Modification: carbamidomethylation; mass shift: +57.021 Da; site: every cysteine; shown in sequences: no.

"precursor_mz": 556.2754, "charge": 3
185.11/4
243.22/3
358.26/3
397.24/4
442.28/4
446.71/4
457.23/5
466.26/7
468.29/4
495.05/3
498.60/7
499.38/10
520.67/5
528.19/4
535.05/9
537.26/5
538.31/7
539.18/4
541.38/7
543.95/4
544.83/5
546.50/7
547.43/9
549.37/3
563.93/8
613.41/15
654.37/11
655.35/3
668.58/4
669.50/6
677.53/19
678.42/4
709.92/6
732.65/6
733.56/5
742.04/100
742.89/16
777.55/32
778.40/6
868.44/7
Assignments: 499.38: y8(2+) | 563.93: y9(2+) +E | 613.41: y10(2+) +V | 677.53: y11(2+) +Q | 742.04: y12(2+) +E | 777.55: y13(2+) +A | 185.11: b2 +LA | 442.28: b4 +EQ | 541.38: b5 +V | 544.83: b9(2+)
Putative peptide: LAEQVERFDDM[+15.9949]VAK 99%
PTMs: oxidation on M11; Monoisotopic mass: 1665.8032 Da; Mass error: +0.7 ppm; Share of listed intensity explained: 54%; Backbone bonds with an ion: 7 of 13; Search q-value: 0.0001; Order taken from the database: R7-D9, D10-K14

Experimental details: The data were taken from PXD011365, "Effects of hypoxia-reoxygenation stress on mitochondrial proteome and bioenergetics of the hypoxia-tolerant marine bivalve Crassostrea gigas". Sample from Magallana gigas. Sample details: material: gill mitochondria; extract: phosphoprotein-enriched mitochondrial proteins. The peptides result from digestion with trypsin. Expect fragment mass errors of up to 0.5 m/z.